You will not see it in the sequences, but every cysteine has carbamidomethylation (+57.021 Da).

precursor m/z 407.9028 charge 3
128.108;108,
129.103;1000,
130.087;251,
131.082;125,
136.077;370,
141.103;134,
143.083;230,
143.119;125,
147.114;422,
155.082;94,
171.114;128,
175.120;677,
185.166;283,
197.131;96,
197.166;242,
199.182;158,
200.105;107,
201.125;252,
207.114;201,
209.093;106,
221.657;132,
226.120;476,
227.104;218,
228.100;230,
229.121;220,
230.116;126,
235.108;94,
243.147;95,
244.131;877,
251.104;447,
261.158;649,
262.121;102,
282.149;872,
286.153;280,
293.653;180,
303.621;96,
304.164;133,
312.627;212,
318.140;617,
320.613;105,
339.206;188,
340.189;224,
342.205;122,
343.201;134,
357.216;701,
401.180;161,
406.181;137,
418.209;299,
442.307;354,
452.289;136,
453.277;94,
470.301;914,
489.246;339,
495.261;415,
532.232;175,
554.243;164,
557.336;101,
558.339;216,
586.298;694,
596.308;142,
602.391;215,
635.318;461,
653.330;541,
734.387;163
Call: KDLIVGTSFNK (confidence 0.99)
Mods: none
Calculated mass: 1220.6765 Da
Precursor error: +8.2 ppm
Intensity explained: 47%
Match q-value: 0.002
Protein match: Salivary secreted peptide (100500745, C1PIJ1)
Protein's organism: Bombyx mori
Termini: one end was not made by the enzyme
Order not fixed by the main ion series: K1-D2, S8-F9
Ions assigned: 147.114 [y1], 261.158 [y2], 131.082 [y2++], 495.261 [y4], 596.308 [y5], 653.330 [y6], 244.131 [b2], 357.216 [b3], 470.301 [b4], 129.103 [y1-H2O], 130.087 [y1-NH3], 243.147 [y2-H2O], 635.318 [y6-H2O], 734.387 [y7-H2O], 226.120 [b2-H2O], 227.104 [b2-NH3], 339.206 [b3-H2O], 340.189 [b3-NH3], 452.289 [b4-H2O], 453.277 [b4-NH3], 442.307 [a4], 342.205 [int(DLI)]

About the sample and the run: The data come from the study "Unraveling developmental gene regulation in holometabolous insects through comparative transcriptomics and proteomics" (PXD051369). Organism(s): Bombyx mori. The sample: material: whole animal; time: egg, freshly laid (white); stage: egg. Digested with trypsin. Mass spectrometer Orbitrap Exploris 480, fragmentation HCD.